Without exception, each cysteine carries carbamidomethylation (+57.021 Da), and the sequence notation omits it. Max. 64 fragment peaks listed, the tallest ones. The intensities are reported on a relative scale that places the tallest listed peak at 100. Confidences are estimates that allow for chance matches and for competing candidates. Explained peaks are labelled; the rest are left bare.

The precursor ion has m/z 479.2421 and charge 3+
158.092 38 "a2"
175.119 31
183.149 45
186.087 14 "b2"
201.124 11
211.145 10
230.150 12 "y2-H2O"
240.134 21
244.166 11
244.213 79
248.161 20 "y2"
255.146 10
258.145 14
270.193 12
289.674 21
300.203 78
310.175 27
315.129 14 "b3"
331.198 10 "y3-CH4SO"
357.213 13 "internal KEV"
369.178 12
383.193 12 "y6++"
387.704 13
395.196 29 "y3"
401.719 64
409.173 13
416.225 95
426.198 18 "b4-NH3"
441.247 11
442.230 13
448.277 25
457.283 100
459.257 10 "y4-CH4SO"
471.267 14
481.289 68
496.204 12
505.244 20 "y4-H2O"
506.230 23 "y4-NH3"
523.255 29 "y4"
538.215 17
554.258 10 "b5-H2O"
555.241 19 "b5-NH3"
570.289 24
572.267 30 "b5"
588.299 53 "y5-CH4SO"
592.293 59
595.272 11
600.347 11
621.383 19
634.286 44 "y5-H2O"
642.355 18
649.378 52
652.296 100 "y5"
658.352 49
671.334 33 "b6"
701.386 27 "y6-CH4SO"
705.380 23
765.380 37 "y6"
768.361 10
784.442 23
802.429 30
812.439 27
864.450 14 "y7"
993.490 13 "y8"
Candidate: NAEKEVIEQM[Oxidation]TK [99%]
Calculated mass: 1434.7024 Da; Precursor mass error: +1.4 ppm; Bond coverage: 9 of 11; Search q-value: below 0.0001; Protein's organism: Entamoeba histolytica; Residues whose order the peaks leave open: N1-A2, T11-K12

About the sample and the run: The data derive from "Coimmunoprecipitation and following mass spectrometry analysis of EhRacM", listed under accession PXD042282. Origin (species): Entamoeba histolytica HM-1:IMSS. Experimental condition: strain: HM-1:IMSS; material: trophozoites; genotype: HA-EhRacM overexpression; treatment: DSP crosslinking; medium: BIS medium; extract: anti-HA co-immunoprecipitation eluate. Digested with trypsin. Mass spectrometer: Orbitrap Fusion Lumos.